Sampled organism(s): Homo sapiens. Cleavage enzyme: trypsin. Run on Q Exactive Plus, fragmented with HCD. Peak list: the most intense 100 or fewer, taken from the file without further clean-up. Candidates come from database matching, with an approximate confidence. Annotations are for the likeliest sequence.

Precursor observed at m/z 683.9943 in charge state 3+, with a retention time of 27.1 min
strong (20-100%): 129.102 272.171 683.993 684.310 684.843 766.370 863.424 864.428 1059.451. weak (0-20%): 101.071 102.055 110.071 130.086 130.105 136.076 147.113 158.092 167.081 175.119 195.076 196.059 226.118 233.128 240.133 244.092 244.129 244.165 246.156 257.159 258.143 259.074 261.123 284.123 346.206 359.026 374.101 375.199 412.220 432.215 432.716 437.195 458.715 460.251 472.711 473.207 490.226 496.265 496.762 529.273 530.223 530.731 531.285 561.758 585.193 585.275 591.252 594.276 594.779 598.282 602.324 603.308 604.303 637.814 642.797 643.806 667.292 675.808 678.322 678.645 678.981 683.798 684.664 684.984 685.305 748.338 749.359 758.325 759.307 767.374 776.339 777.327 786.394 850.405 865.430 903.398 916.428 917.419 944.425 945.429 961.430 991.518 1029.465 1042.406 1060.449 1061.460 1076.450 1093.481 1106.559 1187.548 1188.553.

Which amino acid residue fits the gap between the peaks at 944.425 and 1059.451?
It works out to 115.026, which fits aspartate (D) (residue mass 115.027).

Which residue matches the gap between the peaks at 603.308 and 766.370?
The peaks are 163.062 apart, matching tyrosine (Y) with residue mass 163.063.

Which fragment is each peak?
102.055 = E immonium, 136.076 = Y immonium, 158.092 = y1-NH3+, 175.119 = y1+, 233.128 = internal-PY-CO, 244.129 = internal-DK, 246.156 = y2+, 261.123 = internal-PY, 284.123 = internal-PAD, 375.199 = y3+, 412.220 = internal-PADK, 432.215 = y7++, 432.716 = y7++ isotope, 437.195 = b7++, 472.711 = b8++, 490.226 = y4+, 496.265 = y8++, 496.762 = y8++ isotope, 529.273 = b4+, 530.223 = b9++, 585.275 = b10-H2O++, 594.276 = b10++, 594.779 = b10++ isotope, 603.308 = y5+, 637.814 = y11++, 642.797 = b11++, 678.322 = parent-NH3+++, 683.993 = parent+++, 748.338 = a6+, 758.325 = b6-H2O+, 759.307 = b6-NH3+, 766.370 = y6+, 767.374 = y6+ isotope, 776.339 = b6+, 863.424 = y7+, 864.428 = y7+ isotope, 865.430 = y7+ 2nd isotope, 916.428 = a8+, 944.425 = b8+, 945.429 = b8+ isotope, 961.430 = y16++, 991.518 = y8+, 1059.451 = b9+, 1060.449 = b9+ isotope, 1061.460 = b9+ 2nd isotope, 1106.559 = y9+, 1187.548 = b10+, 1188.553 = b10+ isotope

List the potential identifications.
KREDC(cam)SPADKPYIDEAR
Probability: 0.98
Other possibilities: nothing close

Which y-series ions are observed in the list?
y1, y2, y3, y4, y5, y6, y7, y8, y9, y11 and y16.